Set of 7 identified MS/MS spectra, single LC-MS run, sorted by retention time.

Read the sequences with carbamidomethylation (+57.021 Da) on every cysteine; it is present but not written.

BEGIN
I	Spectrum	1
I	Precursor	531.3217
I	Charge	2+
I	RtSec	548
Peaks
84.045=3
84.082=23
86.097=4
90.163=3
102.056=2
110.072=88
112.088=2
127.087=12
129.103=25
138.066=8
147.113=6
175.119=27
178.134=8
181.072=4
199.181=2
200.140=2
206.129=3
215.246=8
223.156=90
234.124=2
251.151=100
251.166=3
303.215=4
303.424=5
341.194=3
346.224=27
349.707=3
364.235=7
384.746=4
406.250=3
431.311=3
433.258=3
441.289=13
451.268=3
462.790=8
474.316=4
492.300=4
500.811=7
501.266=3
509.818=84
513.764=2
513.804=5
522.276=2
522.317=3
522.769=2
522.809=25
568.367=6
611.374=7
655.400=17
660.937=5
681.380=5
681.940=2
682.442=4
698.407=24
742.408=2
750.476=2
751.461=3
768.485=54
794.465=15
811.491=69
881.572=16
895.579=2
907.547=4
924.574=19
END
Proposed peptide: HLLSHK(+43.01)KR
How sure: 85%
Next best: HLLSHKK(+43.01)R (5%)
Localization is not certain.
Bond coverage: 7 of 7; Neutral mass: 1060.629 Da
Labelled peaks, taking the likeliest candidate:
- 84.082: imm. K-NH3
- 86.097: imm. L/I
- 110.072: imm. H
- 112.088: imm. R-NH3
- 175.119: y1+
- 223.156: a2+
- 251.151: b2+
- 303.215: y2+
- 341.194: y5-NH3++
- 346.224: b3-H2O+
- 349.707: y5++
- 364.235: b3+
- 406.250: y6++
- 433.258: b4-H2O+
- 451.268: b4+
- 462.790: y7++
- 474.316: y3+
- 522.317: prec-H2O++
- 522.809: prec-NH3++
- 611.374: y4+
- 681.380: y5-NH3+
- 698.407: y5+
- 742.408: b6-NH3+
- 794.465: y6-NH3+
- 811.491: y6+
- 907.547: y7-NH3+
- 924.574: y7+

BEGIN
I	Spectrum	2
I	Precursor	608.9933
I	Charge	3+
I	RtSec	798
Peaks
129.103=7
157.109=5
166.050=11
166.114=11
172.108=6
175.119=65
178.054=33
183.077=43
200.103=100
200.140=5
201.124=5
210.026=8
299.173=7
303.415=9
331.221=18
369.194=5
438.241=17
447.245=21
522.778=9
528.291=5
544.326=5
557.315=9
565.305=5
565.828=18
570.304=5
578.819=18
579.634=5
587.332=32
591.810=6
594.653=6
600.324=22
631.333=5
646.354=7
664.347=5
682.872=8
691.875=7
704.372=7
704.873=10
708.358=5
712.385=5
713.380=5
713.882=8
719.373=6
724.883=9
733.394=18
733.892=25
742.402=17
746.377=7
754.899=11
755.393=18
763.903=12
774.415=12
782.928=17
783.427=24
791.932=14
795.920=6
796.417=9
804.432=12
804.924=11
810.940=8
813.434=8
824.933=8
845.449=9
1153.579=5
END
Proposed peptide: AQVTFVK(+43.01)DRPGHDRR
How sure: 85%
Next best: other (15%)
Bond coverage: 8 of 14; Neutral mass: 1823.958 Da
Labelled peaks:
- 157.109: y1-H2O+
- 166.114: y2++
- 172.108: a2+
- 175.119: y1+
- 183.077: b2-NH3+
- 200.103: b2+
- 201.124: int VT
- 299.173: b3+
- 331.221: y2+
- 369.194: y6++
- 438.241: y7-H2O++
- 447.245: y7++
- 631.333: y10-NH3++
- 646.354: b6+
- 704.372: y11-H2O++
- 704.873: y11-H2O++ iso1
- 713.380: y11++
- 713.882: y11++ iso1
- 719.373: y6-H2O+
- 754.899: y12-H2O++
- 755.393: y12-NH3++
- 763.903: y12++
- 804.432: y13-H2O++
- 804.924: y13-NH3++
- 813.434: y13++

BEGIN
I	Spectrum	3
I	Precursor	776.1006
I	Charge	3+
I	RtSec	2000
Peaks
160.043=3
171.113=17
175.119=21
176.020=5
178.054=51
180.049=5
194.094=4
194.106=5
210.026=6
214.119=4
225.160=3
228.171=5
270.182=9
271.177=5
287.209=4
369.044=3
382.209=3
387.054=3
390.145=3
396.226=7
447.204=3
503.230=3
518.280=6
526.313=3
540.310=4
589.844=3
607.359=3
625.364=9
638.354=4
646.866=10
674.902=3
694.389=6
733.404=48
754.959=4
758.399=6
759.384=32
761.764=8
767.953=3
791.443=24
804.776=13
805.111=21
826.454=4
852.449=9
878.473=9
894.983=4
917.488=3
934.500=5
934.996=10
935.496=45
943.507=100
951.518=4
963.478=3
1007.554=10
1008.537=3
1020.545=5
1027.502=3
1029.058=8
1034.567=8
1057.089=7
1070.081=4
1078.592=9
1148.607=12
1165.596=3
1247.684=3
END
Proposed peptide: AVVK(+43.01)PHRTFVNVGSPSSVFVR
How sure: 90%
Bond coverage: 14 of 20; Neutral mass: 2325.280 Da
Labelled peaks:
- 171.113: b2+
- 175.119: y1+
- 214.119: int VN
- 270.182: b3+
- 271.177: int VK(+43.01)
- 396.226: y7++
- 540.310: b9++
- 589.844: b10++
- 607.359: y5+
- 638.354: b11-NH3++
- 646.866: b11++
- 694.389: y6+
- 791.443: y7+
- 826.454: y15++
- 878.473: y8+
- 894.983: y16++
- 917.488: y9-H2O+
- 934.500: y17-H2O++
- 934.996: y17-NH3++
- 935.496: y9+
- 943.507: y17++
- 1020.545: y18-NH3++
- 1029.058: y18++
- 1034.567: y10+
- 1070.081: y19-NH3++
- 1078.592: y19++
- 1148.607: y11+
- 1247.684: y12+

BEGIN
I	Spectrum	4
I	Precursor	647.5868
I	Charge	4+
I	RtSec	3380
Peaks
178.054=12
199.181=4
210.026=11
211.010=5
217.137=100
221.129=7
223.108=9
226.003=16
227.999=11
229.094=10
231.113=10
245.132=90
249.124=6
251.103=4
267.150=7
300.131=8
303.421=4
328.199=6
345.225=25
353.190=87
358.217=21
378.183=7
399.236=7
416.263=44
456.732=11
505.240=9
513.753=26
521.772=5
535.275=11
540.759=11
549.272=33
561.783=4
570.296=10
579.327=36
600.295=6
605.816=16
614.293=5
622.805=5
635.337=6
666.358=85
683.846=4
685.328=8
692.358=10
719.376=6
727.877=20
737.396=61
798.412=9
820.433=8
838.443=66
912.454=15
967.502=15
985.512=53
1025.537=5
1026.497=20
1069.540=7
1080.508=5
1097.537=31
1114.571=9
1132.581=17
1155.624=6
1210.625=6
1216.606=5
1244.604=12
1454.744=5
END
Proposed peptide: MLLPTDRNTLNNAFFTASYAGLR at M+1
How sure: 99%
Bond coverage: 14 of 22; Neutral mass: 2586.318 Da (M+1 peak)
Labelled peaks:
- 217.137: a2+
- 221.129: int FT-CO
- 223.108: int SY-CO
- 229.094: int NN
- 231.113: int FT-H2O
- 245.132: b2+
- 249.124: int FT
- 251.103: int SY
- 300.131: int NNA
- 328.199: y3-NH3+
- 345.225: y3+
- 358.217: b3+
- 399.236: y4-NH3+
- 416.263: y4+
- 521.772: b9++
- 579.327: y5+
- 635.337: b11++
- 666.358: y6+
- 683.846: b12-NH3++
- 685.328: int PTDRNT
- 692.358: b12++
- 727.877: b13++
- 737.396: y7+
- 820.433: y8-H2O+
- 838.443: y8+
- 967.502: y9-H2O+
- 985.512: y9+
- 1114.571: y10-H2O+
- 1132.581: y10+
- 1155.624: b10+
- 1454.744: b13+

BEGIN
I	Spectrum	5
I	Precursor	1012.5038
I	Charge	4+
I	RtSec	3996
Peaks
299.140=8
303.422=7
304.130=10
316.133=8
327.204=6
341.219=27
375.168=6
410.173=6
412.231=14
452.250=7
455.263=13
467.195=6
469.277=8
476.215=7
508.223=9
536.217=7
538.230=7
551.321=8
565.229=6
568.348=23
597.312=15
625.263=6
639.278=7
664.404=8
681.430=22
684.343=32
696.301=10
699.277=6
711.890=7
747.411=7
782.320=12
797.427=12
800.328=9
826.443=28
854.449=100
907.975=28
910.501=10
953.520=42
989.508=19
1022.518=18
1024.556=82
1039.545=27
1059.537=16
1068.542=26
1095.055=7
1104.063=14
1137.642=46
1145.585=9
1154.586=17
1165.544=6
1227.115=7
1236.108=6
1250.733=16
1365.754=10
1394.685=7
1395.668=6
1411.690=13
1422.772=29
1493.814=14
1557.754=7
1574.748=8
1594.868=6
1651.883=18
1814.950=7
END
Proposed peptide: VQLNLLNDEPMSGYYTAGTYYGTAGDIIAVGLSGQHQK at M+2
How sure: 99%
Bond coverage: 27 of 37; Neutral mass: 4045.986 Da (M+2 peak)
Labelled peaks:
- 316.133: int PMS
- 341.219: b3+
- 412.231: y3+
- 455.263: b4+
- 469.277: int QLNL
- 536.217: int PMSGY
- 551.321: b5-NH3+
- 568.348: b5+
- 597.312: y5+
- 664.404: b6-NH3+
- 681.430: b6+
- 684.343: y6+
- 711.890: y14++
- 747.411: y15++
- 797.427: y7+
- 826.443: y17++
- 854.449: y8+
- 907.975: y18++
- 910.501: b8+
- 953.520: y9+
- 989.508: y19++
- 1022.518: b9-NH3+
- 1024.556: y10+
- 1039.545: b9+
- 1059.537: y21-H2O++
- 1068.542: y21++
- 1095.055: y22-H2O++
- 1104.063: y22++
- 1137.642: y11+
- 1145.585: y23-H2O++
- 1154.586: y23++
- 1227.115: y24-H2O++
- 1236.108: y24++
- 1250.733: y12+
- 1365.754: y13+
- 1411.690: b13+
- 1422.772: y14+
- 1493.814: y15+
- 1574.748: b14+
- 1594.868: y16+
- 1651.883: y17+
- 1814.950: y18+

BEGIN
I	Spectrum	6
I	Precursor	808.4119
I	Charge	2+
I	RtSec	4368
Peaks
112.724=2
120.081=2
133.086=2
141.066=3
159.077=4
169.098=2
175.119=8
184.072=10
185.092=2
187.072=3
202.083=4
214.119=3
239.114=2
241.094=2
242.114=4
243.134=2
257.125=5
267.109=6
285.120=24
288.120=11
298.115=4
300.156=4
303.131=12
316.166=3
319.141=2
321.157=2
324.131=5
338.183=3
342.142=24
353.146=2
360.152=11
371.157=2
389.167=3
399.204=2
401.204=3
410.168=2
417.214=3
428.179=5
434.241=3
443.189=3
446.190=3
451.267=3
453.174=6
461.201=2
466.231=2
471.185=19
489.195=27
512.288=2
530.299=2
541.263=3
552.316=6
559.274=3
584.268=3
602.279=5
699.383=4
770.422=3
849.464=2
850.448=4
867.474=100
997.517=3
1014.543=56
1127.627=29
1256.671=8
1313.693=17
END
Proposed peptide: (+43.01)-GTTGELFPAFTLYR
How sure: 85%
Next best: other (15%)
Bond coverage: 12 of 13; Neutral mass: 1614.809 Da
Labelled peaks:
- 120.081: imm. F
- 141.066: int TG-H2O
- 159.077: int TG
- 169.098: int PA
- 175.119: y1+
- 184.072: b2-H2O+
- 187.072: int GE
- 202.083: b2+
- 243.134: int EL
- 285.120: b3-H2O+
- 288.120: int TGE
- 300.156: int GEL
- 303.131: b3+
- 316.166: int FPA
- 321.157: y2-NH3+
- 338.183: y2+
- 342.142: b4-H2O+
- 360.152: b4+
- 389.167: int TTGE
- 401.204: int TGEL
- 417.214: int PAFT
- 434.241: y7++
- 451.267: y3+
- 461.201: a5+
- 471.185: b5-H2O+
- 489.195: b5+
- 530.299: int PAFTL
- 552.316: y4+
- 584.268: b6-H2O+
- 602.279: b6+
- 699.383: y5+
- 770.422: y6+
- 849.464: y7-H2O+
- 850.448: y7-NH3+
- 867.474: y7+
- 997.517: y8-NH3+
- 1014.543: y8+
- 1127.627: y9+
- 1256.671: y10+
- 1313.693: y11+

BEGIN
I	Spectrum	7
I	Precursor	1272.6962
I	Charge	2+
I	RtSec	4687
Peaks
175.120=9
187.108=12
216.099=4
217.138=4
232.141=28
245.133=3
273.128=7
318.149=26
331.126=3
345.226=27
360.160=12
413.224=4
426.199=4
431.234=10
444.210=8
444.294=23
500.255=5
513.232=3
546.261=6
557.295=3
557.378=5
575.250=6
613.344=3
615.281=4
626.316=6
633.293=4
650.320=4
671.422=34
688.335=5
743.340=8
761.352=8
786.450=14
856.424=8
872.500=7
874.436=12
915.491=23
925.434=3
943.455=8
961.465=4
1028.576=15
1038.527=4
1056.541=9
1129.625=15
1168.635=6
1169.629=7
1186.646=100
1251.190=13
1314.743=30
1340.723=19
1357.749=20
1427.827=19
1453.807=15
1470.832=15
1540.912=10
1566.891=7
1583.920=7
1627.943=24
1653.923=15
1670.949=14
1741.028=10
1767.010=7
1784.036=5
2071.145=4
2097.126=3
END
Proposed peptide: SVMIDSQLSLLK(+43.01)GTIEDNIVLGR
How sure: 90%
Bond coverage: 21 of 22; Neutral mass: 2543.378 Da
Labelled peaks:
- 175.120: y1+
- 187.108: b2+
- 216.099: int SQ
- 217.138: int MI-CO
- 232.141: y2+
- 245.133: int MI
- 318.149: b3+
- 331.126: int DSQ
- 345.226: y3+
- 360.160: int MID
- 413.224: b4-H2O+
- 431.234: b4+
- 444.210: int IDSQ
- 444.294: y4+
- 546.261: b5+
- 557.378: y5+
- 615.281: b6-H2O+
- 633.293: b6+
- 671.422: y6+
- 743.340: b7-H2O+
- 761.352: b7+
- 786.450: y7+
- 856.424: b8-H2O+
- 874.436: b8+
- 915.491: y8+
- 943.455: b9-H2O+
- 961.465: b9+
- 1028.576: y9+
- 1056.541: b10-H2O+
- 1129.625: y10+
- 1168.635: y11-H2O+
- 1169.629: b11-H2O+
- 1186.646: y11+
- 1340.723: b12-H2O+
- 1357.749: y12+
- 1453.807: y13-NH3+
- 1470.832: y13+
- 1566.891: y14-NH3+
- 1583.920: y14+
- 1653.923: y15-NH3+
- 1670.949: y15+
- 1767.010: y16-NH3+
- 1784.036: y16+
- 2097.126: y19-NH3+

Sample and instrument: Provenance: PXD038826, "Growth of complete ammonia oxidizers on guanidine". The sample material stems from Candidatus Nitrospira inopinata. Proteomics of the comammox bacterium Nitrospira inopinata grown on guanidine or ammonium as sole substrate. The design compares protein expression between the two substrate treatments, with replicate cultures. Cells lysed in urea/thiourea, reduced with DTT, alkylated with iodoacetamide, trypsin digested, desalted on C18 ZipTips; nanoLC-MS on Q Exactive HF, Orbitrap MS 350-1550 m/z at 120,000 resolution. Protease used: trypsin. Acquisition: HCD on Q Exactive HF.